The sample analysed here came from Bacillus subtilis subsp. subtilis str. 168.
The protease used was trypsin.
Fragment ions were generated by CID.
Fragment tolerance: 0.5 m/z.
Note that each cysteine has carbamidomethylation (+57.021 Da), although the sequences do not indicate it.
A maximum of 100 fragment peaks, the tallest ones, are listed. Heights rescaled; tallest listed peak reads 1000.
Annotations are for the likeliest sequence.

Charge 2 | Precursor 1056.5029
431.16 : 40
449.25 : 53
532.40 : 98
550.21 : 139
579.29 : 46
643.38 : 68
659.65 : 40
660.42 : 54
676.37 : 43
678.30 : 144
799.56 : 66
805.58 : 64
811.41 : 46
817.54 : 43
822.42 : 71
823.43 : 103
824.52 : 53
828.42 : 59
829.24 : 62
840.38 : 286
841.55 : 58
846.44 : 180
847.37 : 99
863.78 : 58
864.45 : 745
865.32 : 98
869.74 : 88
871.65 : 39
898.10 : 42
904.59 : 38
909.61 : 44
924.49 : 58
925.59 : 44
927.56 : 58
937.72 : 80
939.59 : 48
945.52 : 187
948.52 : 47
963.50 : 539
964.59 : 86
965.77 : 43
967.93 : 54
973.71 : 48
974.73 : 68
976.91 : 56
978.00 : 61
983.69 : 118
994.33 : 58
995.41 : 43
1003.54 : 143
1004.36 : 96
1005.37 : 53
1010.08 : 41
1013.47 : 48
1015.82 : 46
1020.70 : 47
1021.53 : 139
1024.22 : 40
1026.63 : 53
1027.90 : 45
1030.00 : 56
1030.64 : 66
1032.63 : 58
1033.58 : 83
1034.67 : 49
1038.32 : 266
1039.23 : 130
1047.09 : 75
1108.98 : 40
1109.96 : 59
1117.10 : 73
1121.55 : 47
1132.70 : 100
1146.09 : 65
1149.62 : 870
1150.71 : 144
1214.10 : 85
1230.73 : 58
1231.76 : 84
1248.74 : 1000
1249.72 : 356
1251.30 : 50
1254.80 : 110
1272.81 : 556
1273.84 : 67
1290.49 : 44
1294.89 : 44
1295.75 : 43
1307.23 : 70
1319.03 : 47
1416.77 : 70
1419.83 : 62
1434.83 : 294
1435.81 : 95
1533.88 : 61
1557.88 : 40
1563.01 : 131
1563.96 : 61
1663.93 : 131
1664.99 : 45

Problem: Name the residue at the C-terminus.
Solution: Glutamine [Q].

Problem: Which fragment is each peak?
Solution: {"449.25": "y5", "550.21": "y6 +T", "678.30": "y7 +Q", "864.45": "y8 +W", "963.50": "y9 +V", "1272.81": "y12 +PLV", "1419.83": "y13 +F", "1533.88": "y14 +N", "579.29": "b5", "840.38": "b7 +NF", "1149.62": "b10 +PLV", "1248.74": "b11 +V", "1434.83": "b12 +W", "1563.01": "b13 +Q", "1663.93": "b14 +T", "983.69": "b18²⁺", "431.16": "y5-H2O", "532.40": "y6-H2O", "660.42": "y7-H2O", "846.44": "y8-H2O", "945.52": "y9-H2O", "1254.80": "y12-H2O", "676.37": "b6-NH3", "822.42": "b7-H2O", "823.43": "b7-NH3", "1032.63": "b9-H2O", "1033.58": "b9-NH3", "1132.70": "b10-NH3", "1230.73": "b11-H2O", "1231.76": "b11-NH3", "1416.77": "b12-H2O", "909.61": "a8", "824.52": "b7-NH3 isotope", "841.55": "b7 isotope", "847.37": "y8-H2O isotope", "865.32": "y8 isotope", "964.59": "y9 isotope", "1034.67": "b9-NH3 isotope", "1150.71": "b10 isotope", "1249.72": "b11 isotope", "1273.84": "y12 isotope", "1435.81": "b12 isotope", "1563.96": "b13 isotope", "1664.99": "b14 isotope"}

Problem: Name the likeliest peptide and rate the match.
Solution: GKYDDNFPLVVWQTGSGTQ
Estimated confidence: 0.99

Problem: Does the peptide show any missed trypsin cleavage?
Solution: 1: after K2.

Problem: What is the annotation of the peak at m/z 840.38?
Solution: The peak at m/z 840.38 belongs to b7, i.e. the first 7 residues (GKYDDNF), charge 1+.

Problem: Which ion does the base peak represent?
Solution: m/z: 1248.74 | Ion: b11 | Description: the first 11 residues (GKYDDNFPLVV), charge 1+

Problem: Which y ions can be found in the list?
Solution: y5, y6, y7, y8, y9, y12, y13 and y14.